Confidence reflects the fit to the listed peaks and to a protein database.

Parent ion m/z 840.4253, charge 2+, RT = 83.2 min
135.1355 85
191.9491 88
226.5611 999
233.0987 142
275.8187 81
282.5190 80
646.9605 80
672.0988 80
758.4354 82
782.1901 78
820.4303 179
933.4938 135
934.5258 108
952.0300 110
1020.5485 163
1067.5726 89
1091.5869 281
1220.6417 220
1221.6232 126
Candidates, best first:
1. MTNLEASLGLAQFER - probable
Formula: C72H118N20O24S | Theoretical neutral mass: 1678.8349 Da | Share of listed intensity explained: 31% | Bond coverage: 5 of 14 | Protein match: Perosamine synthetase (SAMN02745226_00109, A0A1M7RSJ3) | Residues: 229-243 | Taxon: Fervidobacterium gondwanense | Neutral mass: 1678.836 Da
Fragment annotation:
y10 1091.5869
y11 1220.6417
y7 820.4303
y9 1020.5485
b2 233.0987

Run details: The sample originates from Fervidobacterium gondwanense DSM 13020. Conditions of this sample: strain: DSM 13020; genome: CP126501. Protease used: trypsin. Which instrument? Orbitrap Exploris 480.